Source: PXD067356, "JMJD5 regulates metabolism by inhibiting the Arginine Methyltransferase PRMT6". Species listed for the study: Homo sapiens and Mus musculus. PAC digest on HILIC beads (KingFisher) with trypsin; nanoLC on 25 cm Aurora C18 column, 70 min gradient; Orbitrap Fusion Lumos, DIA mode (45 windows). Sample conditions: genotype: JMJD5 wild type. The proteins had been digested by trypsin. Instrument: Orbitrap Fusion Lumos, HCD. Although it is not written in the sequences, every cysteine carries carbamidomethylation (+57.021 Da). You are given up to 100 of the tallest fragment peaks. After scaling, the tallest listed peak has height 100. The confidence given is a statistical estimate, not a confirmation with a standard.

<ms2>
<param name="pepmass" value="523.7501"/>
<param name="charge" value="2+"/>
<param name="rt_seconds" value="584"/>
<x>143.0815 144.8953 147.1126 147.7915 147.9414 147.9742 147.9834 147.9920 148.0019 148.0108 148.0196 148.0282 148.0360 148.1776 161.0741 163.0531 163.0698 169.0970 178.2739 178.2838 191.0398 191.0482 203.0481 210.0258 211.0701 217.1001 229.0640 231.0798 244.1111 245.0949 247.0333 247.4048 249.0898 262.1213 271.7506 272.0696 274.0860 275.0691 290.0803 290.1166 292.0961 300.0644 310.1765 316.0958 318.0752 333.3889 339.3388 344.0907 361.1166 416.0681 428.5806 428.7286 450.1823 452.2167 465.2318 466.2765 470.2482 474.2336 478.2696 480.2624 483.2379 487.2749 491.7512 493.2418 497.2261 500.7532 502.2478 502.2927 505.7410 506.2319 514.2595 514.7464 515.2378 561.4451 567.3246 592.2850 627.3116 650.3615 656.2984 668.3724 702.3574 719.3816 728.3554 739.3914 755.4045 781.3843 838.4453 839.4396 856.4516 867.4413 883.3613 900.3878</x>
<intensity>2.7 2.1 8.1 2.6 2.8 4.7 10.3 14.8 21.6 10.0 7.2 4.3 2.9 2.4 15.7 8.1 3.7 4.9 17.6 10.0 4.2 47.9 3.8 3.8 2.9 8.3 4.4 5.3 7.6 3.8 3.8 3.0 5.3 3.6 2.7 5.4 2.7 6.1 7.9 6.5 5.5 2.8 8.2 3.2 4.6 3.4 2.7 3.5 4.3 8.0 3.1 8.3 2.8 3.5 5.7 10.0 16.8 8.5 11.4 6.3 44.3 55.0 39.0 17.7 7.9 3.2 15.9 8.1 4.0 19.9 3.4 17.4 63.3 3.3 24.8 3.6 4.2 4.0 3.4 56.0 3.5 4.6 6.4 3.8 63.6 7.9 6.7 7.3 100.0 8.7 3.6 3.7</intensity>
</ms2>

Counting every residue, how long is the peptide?
A total of 8 residues.

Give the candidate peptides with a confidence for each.
(+43.01)-M(+15.99)TSTTRYK
Confidence: very likely, 90%
Other candidates: n/a

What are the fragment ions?
y1 = 147.1126, y2 = 310.1765, y3 = 466.2765, y4 = 567.3246, y5 = 668.3724, y6 = 755.4045, y7 = 856.4516, y7^2 = 428.7286, b1 = 191.0482, b2 = 292.0961, b7 = 900.3878, y5-H2O = 650.3615, y7-H2O = 838.4453, b2-H2O = 274.0860, b3-H2O = 361.1166, b7-NH3 = 883.3613, a1 = 163.0531, precursor-CH4SO^2 = 491.7512, precursor-H2O^2 = 514.7464, precursor-NH3^2 = 515.2378

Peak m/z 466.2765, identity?
m/z 466.2765 is y3: the last 3 residues (RYK), charge 1+.